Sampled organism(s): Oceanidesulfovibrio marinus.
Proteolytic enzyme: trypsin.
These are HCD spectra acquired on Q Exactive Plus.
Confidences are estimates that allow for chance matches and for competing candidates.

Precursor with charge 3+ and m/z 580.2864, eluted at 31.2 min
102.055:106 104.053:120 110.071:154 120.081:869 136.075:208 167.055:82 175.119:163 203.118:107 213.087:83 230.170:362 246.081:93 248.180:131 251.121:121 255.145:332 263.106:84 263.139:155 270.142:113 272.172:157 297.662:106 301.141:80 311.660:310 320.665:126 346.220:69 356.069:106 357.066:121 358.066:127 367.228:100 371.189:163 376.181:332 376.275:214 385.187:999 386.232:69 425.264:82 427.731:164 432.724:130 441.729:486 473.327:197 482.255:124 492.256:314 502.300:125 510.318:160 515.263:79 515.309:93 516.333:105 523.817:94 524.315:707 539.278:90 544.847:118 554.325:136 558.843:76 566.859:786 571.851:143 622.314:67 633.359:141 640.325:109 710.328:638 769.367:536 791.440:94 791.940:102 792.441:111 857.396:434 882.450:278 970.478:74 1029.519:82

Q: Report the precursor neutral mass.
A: A neutral mass of 1737.837 Da follows from (m/z − 1.00728) × 3.

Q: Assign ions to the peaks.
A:
b5^2 385.187
Imm-F 120.081
y6 710.328
b5 769.367
b6^2 441.729
y7 857.396
intact tag 230.170
y2-17 255.145
b5-18^2 376.181
y4 492.256
b4-18^2 311.660
b6 882.450
Imm-Y 136.075
y1 175.119
y2 272.172
Imm-H 110.071
b6-18^2 432.724
b4^2 320.665
b2 482.255
Imm-M 104.053
b3^2 270.142
b4 640.325
Imm-E 102.055
b1 367.228
b3 539.278
b7 1029.519
b7^2 515.263
y8 970.478
b4-18 622.314

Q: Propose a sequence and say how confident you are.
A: [TMT6plex]-HDGTELFMSGYPR
Probability correct: 99%

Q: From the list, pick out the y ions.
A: y1, y2, y4, y6, y7 and y8.

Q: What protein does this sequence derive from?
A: UPF0182 protein E8L03_18500 (E8L03_18500, A0ABX6NJG3), residues 590 to 602; number of other genes with the same peptide: 1.

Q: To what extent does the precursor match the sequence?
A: With a calculated m/z of 580.2855, the error comes to +1.5 ppm.